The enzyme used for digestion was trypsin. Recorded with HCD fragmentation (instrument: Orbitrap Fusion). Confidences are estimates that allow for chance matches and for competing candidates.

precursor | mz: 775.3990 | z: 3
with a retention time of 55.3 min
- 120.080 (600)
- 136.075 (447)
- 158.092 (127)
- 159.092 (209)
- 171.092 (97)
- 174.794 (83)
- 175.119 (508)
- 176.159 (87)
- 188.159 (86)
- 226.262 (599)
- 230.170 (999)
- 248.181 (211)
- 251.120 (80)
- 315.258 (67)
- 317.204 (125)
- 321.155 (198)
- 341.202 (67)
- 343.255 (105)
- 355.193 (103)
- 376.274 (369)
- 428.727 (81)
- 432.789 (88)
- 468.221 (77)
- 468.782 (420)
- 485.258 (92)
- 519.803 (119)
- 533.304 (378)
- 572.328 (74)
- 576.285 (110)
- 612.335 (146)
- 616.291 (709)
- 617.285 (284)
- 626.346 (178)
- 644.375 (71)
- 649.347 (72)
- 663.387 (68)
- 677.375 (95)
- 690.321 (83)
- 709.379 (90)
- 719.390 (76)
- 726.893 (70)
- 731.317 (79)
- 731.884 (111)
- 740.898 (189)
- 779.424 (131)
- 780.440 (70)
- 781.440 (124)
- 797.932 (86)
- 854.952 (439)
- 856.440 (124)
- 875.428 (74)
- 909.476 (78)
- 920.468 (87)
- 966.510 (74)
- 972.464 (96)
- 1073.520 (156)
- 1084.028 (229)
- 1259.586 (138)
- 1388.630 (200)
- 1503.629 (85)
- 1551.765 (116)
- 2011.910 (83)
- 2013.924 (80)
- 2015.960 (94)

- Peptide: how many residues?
  A total of 14 residues.

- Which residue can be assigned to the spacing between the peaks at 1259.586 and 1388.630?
  Here the gap is 129.044, a match for glutamate (E) with its residue mass of 129.043.

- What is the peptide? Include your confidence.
  (tmt)-SFK(tmt)DEWTQLDMFYR - 99%

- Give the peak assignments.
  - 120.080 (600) imm. F
- 136.075 (447) imm. Y
- 158.092 (127) y1-NH3
- 159.092 (209) imm. W
- 171.092 (97) none
- 174.794 (83) none
- 175.119 (508) y1
- 176.159 (87) none
- 188.159 (86) none
- 226.262 (599) none
- 230.170 (999) whole tag
- 248.181 (211) none
- 251.120 (80) none
- 315.258 (67) none
- 317.204 (125) b1
- 321.155 (198) y2-NH3
- 341.202 (67) none
- 343.255 (105) none
- 355.193 (103) none
- 376.274 (369) none
- 428.727 (81) none
- 432.789 (88) none
- 468.221 (77) y3-NH3
- 468.782 (420) b4++
- 485.258 (92) y3
- 519.803 (119) none
- 533.304 (378) b5++
- 572.328 (74) none
- 576.285 (110) none
- 612.335 (146) none
- 616.291 (709) y4
- 617.285 (284) none
- 626.346 (178) b6++
- 644.375 (71) none
- 649.347 (72) none
- 663.387 (68) none
- 677.375 (95) none
- 690.321 (83) none
- 709.379 (90) none
- 719.390 (76) none
- 726.893 (70) none
- 731.317 (79) y5
- 731.884 (111) b8-H2O++
- 740.898 (189) b8++
- 779.424 (131) none
- 780.440 (70) none
- 781.440 (124) none
- 797.932 (86) none
- 854.952 (439) b10++
- 856.440 (124) none
- 875.428 (74) none
- 909.476 (78) none
- 920.468 (87) b11++
- 966.510 (74) none
- 972.464 (96) y7
- 1073.520 (156) y8
- 1084.028 (229) none
- 1259.586 (138) y9
- 1388.630 (200) y10
- 1503.629 (85) none
- 1551.765 (116) none
- 2011.910 (83) none
- 2013.924 (80) none
- 2015.960 (94) none

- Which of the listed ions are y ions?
  y1, y3, y4, y5, y7, y8, y9 and y10.

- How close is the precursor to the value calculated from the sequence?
  Against the calculated m/z of 775.3977, the error is +1.7 ppm.

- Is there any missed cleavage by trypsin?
  1; cleavage was missed after K3.

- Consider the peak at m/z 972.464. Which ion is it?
  m/z 972.464 is labelled y7, which refers to the last 7 residues (QLDMFYR), charge 1+.